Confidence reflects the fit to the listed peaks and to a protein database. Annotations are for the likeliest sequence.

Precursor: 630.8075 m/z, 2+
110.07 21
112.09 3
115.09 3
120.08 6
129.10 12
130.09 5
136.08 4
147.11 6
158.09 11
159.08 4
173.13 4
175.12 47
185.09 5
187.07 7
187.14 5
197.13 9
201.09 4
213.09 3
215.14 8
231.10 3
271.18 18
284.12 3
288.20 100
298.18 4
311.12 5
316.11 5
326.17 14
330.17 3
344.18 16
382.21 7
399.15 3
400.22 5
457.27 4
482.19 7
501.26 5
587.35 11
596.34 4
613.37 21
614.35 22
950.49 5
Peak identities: 147.11 y1; 950.49 y10; 311.12 b2; 129.10 y1-H2O; 130.09 y1-NH3; 110.07 immonium H
Match: [Acetyl]-MHSASSMLGAVK
Posterior probability: 0.60
Lower-ranked matches: anything else - 0.40
Measured neutral mass: 1259.600 Da

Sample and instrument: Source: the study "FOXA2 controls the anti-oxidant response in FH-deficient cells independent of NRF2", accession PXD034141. The sample was prepared from Mus musculus. Conditions of this sample: strain: Fh1fl/fl cell line; material: cells; genotype: wild type (Fh1 floxed); time: 48 hours culture; extract: RIME immunoprecipitation, on-bead tryptic digest. The sample was digested using trypsin. MS/MS on Q Exactive HF, fragmentation by HCD.